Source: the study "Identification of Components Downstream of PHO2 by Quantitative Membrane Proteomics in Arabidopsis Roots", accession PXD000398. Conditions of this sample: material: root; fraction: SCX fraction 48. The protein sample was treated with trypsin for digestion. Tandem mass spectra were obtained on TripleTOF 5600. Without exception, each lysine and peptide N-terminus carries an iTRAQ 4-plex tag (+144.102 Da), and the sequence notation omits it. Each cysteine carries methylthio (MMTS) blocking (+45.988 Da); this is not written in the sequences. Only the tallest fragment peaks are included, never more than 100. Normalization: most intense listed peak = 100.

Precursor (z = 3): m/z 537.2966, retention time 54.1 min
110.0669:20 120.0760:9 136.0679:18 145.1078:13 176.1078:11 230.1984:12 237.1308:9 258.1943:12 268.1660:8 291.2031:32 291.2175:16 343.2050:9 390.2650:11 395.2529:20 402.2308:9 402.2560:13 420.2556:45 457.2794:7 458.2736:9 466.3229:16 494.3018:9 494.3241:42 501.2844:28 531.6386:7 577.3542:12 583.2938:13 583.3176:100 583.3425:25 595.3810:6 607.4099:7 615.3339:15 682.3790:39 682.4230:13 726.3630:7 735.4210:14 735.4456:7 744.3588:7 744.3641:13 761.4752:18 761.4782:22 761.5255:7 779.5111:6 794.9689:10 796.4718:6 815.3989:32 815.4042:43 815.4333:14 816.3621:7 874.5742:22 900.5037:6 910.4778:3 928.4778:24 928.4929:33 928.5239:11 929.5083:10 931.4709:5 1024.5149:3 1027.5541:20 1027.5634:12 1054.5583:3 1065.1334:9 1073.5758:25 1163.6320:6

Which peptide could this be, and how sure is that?
IHVTCALVYEK 0.99

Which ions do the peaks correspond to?
291.22 y1, 420.26 y2, 583.32 y3, 682.38 y4, 258.19 b1, 395.25 b2, 494.32 b3, 744.36 b5, 815.40 b6, 928.49 b7, 1027.55 b8, 577.35 b4-H2O, 726.36 b5-H2O, 910.48 b7-H2O, 230.20 a1, 466.32 a3, 145.11 intact tag

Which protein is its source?
NADPH--cytochrome P450 reductase 2 (ATR2, Q9SUM3), residues 504 to 514; it is shared, with other genes numbering 3.